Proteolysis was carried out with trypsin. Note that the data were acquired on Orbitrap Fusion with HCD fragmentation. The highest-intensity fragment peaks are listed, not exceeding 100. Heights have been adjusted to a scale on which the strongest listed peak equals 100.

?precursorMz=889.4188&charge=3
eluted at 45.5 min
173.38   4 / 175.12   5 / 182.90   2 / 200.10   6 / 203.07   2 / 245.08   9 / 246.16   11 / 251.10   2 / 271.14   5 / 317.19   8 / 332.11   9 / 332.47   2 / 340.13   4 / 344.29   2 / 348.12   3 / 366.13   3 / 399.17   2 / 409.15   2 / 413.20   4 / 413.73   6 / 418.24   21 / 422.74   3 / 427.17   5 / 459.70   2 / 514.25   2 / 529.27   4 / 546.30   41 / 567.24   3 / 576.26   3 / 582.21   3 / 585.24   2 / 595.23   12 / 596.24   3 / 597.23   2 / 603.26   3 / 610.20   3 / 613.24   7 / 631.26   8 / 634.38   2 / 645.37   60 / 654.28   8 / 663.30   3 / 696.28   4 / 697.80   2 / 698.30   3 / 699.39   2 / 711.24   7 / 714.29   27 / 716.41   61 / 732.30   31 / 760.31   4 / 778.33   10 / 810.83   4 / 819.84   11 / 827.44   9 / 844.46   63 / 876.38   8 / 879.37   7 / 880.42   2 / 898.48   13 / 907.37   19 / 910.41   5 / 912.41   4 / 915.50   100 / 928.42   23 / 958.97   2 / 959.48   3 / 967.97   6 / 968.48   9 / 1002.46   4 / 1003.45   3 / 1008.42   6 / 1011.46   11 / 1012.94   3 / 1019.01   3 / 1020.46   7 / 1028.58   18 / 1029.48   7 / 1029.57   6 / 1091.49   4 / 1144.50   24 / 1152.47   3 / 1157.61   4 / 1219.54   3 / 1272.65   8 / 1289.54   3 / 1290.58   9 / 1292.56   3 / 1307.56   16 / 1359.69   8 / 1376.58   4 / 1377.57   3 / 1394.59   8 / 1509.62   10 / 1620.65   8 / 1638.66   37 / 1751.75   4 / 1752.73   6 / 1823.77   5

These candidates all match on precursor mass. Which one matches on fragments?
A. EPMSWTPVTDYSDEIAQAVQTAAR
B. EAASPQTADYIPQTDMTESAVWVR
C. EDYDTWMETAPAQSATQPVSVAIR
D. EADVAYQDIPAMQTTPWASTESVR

Candidate A, EPMSWTPVTDYSDEIAQAVQTAAR.

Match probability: 98%
Interpreted peaks: 915.50 y9 | 844.46 y8 | 716.41 y7 | 645.37 y6 | 546.30 y5 | 1638.66 b14 | 732.30 b6 | 714.29 b6-H2O | 1144.50 b10 | 928.42 b8 | 418.24 y4 | 1028.58 y10 | 1307.56 b11 | 898.48 y9-NH3 | 246.16 y2 | 1011.46 b9-H2O | 1509.62 b13 | 332.11 internal-SDE | 245.08 internal-DE | 827.44 y8-NH3 | 1620.65 b14-H2O | 631.26 b5 | 1394.59 b12 | 1359.69 y13 | 317.19 y3 | 1272.65 y12 | 613.24 b5-H2O | 1029.48 b9 | 413.73 y8-H2O++ | 200.10 internal-AQ | 427.17 b4-H2O | 910.41 b8-H2O | 175.12 y1 | 1376.58 b12-H2O | 413.20 internal-PVTD | 340.13 b3-H2O | 1751.75 b15 | 529.27 y5-NH3 | 366.13 internal-DYS | 663.30 internal-PVTDYS | 1289.54 b11-H2O | 422.74 y8++ | 603.26 a5 | 576.26 internal-PVTDY | 348.12 internal-DYS-H2O | 958.97 y18-H2O++ | 203.07 internal-SD | 251.10 internal-YS